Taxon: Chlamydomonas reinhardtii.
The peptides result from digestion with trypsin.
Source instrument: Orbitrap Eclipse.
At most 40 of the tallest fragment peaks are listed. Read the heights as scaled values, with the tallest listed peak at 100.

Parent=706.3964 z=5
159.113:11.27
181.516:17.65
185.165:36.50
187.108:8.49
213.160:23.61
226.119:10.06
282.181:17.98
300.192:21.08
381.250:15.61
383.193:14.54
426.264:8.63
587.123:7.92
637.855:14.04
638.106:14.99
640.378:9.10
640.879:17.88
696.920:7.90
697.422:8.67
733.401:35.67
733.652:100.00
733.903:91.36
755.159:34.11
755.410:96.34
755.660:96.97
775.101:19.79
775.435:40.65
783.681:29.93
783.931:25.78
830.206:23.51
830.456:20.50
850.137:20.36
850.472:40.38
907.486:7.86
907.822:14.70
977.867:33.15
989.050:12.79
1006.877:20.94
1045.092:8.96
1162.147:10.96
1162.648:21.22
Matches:
- LVSVISPLGDPQPHLTC[+57.0215]LAHIVSLEPLARPAAR 0.60
Precursor neutral mass: 3526.946 Da
Marked peaks: a2 at 185.165 | b2 at 213.160 | b3-H2O at 282.181 | b3 at 300.192 | b4-H2O at 381.250 | y8 2+ at 426.264 | y12 2+ at 640.378 | y13 2+ at 696.920 | y13 2+ isotope at 697.422 | b24 3+ at 850.137 | b24 3+ isotope at 850.472